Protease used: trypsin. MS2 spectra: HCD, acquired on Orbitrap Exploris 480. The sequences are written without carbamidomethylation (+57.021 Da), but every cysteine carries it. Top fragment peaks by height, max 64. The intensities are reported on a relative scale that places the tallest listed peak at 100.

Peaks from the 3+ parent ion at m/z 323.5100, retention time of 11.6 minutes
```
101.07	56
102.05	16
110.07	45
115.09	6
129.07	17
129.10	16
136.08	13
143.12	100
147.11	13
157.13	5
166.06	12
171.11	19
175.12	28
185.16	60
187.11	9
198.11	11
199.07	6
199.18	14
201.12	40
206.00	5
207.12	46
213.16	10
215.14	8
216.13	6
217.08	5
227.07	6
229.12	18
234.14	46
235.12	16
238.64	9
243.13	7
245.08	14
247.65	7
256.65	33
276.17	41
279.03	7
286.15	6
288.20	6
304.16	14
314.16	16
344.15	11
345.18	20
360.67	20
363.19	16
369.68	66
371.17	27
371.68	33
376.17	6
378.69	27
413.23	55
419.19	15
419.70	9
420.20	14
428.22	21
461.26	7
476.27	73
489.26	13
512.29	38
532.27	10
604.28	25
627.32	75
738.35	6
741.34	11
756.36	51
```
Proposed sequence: LVEDVHTR
How sure: 99%
Modifications: none
Formula: C41H69N13O14
Calculated mass: 967.5087 Da
Precursor mass error: -0.5 ppm
Cleavages seen: 7 of 7
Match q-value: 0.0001
Species: Streptomyces albidoflavus
Peak assignments:
```
101.07	56 = ?
102.05	16 = Imm-E
110.07	45 = Imm-H
115.09	6 = ?
129.07	17 = ?
129.10	16 = ?
136.08	13 = ?
143.12	100 = ?
147.11	13 = ?
157.13	5 = ?
166.06	12 = ?
171.11	19 = ?
175.12	28 = y1
185.16	60 = a2
187.11	9 = ?
198.11	11 = y3-18^2+
199.07	6 = ?
199.18	14 = ?
201.12	40 = internal VE-28
206.00	5 = ?
207.12	46 = y3^2+
213.16	10 = b2
215.14	8 = ?
216.13	6 = ?
217.08	5 = internal ED-28
227.07	6 = internal ED-18
229.12	18 = internal VE
234.14	46 = ?
235.12	16 = ?
238.64	9 = ?
243.13	7 = ?
245.08	14 = internal ED
247.65	7 = y4-18^2+
256.65	33 = y4^2+
276.17	41 = y2
279.03	7 = ?
286.15	6 = ?
288.20	6 = ?
304.16	14 = ?
314.16	16 = y5^2+
344.15	11 = internal VED
345.18	20 = ?
360.67	20 = ?
363.19	16 = ?
369.68	66 = y6-18^2+
371.17	27 = ?
371.68	33 = ?
376.17	6 = ?
378.69	27 = y6^2+
413.23	55 = y3
419.19	15 = ?
419.70	9 = ?
420.20	14 = ?
428.22	21 = y7^2+
461.26	7 = ?
476.27	73 = ?
489.26	13 = ?
512.29	38 = y4
532.27	10 = ?
604.28	25 = ?
627.32	75 = y5
738.35	6 = y6-18
741.34	11 = ?
756.36	51 = y6
```